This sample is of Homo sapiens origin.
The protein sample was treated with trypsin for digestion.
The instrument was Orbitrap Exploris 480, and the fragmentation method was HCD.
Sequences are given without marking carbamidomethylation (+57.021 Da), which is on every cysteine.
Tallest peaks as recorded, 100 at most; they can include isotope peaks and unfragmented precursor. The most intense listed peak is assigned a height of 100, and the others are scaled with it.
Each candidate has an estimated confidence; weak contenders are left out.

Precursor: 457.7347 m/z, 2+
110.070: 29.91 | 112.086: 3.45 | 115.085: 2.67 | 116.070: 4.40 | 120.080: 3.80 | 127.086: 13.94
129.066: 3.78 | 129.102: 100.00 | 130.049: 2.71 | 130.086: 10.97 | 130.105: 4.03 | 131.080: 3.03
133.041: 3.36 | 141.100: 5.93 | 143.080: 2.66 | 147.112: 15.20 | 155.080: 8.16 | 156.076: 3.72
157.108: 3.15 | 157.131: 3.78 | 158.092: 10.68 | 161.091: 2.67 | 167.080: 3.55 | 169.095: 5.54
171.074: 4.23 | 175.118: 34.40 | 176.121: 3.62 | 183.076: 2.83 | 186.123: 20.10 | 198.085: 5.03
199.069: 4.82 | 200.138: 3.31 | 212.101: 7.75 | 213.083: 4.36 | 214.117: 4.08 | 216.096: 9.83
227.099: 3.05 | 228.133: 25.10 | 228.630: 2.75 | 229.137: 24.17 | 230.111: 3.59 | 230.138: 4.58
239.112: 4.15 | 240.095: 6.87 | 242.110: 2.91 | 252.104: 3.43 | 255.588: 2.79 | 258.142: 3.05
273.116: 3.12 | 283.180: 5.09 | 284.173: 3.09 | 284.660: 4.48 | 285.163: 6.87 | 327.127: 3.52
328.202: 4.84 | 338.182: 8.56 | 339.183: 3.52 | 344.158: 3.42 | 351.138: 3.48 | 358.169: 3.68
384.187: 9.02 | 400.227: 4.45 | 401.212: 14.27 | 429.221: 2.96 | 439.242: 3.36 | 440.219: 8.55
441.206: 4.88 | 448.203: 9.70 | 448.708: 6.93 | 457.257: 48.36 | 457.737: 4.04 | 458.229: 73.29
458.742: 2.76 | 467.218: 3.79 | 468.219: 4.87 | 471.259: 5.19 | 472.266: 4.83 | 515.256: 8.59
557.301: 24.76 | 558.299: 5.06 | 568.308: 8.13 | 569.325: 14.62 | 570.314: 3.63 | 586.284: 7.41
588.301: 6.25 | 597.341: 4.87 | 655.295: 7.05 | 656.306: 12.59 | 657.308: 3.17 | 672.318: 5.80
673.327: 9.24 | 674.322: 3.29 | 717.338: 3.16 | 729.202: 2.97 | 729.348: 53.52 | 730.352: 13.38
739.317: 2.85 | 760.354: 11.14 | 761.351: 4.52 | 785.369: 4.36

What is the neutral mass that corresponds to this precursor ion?
The m/z less the proton mass (1.00728), all multiplied by 2, is 913.455 Da.

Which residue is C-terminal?
That is arginine (R).

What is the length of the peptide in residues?
The peptide has 9 residues.

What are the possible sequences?
GKGDGVPER (very high, 98%)

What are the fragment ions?
imm R-NH3 112.086, y1-H2O+ 157.108, y1-NH3+ 158.092, b2-NH3+ 169.095, b4-NH3++ 171.074, y1+ 175.118, y1+ iso1 176.121, b2+ 186.123, b4+ 358.169, y3-NH3+ 384.187, y3+ 401.212, y8++ 429.221, precursor++ 457.737, y5+ 557.301, y6-NH3+ 655.295, y7+ 729.348, y7+ iso1 730.352

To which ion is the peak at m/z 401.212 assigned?
m/z 401.212 = y3+; the last 3 residues (PER), charge 1+.

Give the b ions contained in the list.
b2 and b4.